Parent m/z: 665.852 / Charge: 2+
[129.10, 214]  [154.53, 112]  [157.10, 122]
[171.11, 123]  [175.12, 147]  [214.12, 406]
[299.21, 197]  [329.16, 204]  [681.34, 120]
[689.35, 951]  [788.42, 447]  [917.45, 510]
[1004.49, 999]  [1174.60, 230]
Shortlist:
1. GVGLSEVSAEQVR (confidence 0.99)
Modified residues: none; Calculated monoisotopic mass: 1329.6888 Da; Share of listed intensity explained: 76%; Bond coverage: 6 of 12; Source protein: NADP-dependent oxidoreductase domain-containing protein (CHLRE_11g467622v5, A0A2K3D7G5); Position in protein: 161-173; Precursor neutral mass: 1329.689 Da
Marked peaks: a2+ 129.10 | b2+ 157.10 | int GL 171.11 | y1+ 175.12 | b3+ 214.12 | y6+ 689.35 | y7+ 788.42 | y9+ 1004.49 | y11+ 1174.60

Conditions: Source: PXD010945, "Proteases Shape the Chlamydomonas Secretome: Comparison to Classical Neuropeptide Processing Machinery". The biological source of the sample is Chlamydomonas reinhardtii. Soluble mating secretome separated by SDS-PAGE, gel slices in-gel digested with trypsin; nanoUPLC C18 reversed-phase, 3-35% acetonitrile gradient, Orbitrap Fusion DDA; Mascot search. Sample conditions: material: soluble secretome of mating gametes; extract: SDS-PAGE gel slice, tryptic digest. The proteins were cleaved with trypsin. MS/MS acquired on Orbitrap Fusion.